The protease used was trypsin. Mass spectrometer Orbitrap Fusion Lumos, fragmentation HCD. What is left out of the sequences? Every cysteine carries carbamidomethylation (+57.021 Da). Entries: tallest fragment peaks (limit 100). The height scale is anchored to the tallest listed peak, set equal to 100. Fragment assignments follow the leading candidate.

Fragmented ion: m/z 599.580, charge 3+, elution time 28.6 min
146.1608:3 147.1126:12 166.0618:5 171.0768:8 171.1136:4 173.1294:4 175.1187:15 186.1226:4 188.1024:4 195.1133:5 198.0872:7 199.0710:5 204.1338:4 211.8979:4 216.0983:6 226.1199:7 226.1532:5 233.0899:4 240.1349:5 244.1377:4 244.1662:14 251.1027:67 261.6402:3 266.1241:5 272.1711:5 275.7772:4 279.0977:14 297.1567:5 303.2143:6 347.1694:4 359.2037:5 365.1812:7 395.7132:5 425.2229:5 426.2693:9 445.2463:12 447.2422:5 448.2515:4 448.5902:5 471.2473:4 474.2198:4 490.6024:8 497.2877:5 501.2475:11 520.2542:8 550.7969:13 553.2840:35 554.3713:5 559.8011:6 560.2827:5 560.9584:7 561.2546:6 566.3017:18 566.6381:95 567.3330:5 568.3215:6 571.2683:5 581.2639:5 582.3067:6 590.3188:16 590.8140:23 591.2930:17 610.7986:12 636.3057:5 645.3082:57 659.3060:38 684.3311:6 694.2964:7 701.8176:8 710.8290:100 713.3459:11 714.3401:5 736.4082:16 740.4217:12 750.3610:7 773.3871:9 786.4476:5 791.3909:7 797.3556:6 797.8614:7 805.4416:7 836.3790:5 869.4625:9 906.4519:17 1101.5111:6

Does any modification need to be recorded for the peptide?
Modified: yes (phosphorylation on S4).

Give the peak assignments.
  175.1187 y1
  244.1377 y2-18
  251.1027 a2
  279.0977 b2
  359.2037 y3
  395.7132 y7^2+
  445.2463 y8^2+
  553.2840 y10^2+
  610.7986 y11^2+
  645.3082 y12-98^2+
  694.2964 y12^2+
  710.8290 y13-98^2+
  773.3871 y7-17

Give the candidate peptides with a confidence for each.
DYMS[Phospho]DSEVSSTRPSR
Confidence: confident

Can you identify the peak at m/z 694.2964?
mz=694.2964; ion=y12^2+; description=the last 12 residues (SDSEVSSTRPSR), charge 2+

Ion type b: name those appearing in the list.
b2.

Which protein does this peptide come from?
Protein piccolo (Pclo, Q9QYX7), residues 3760 to 3774.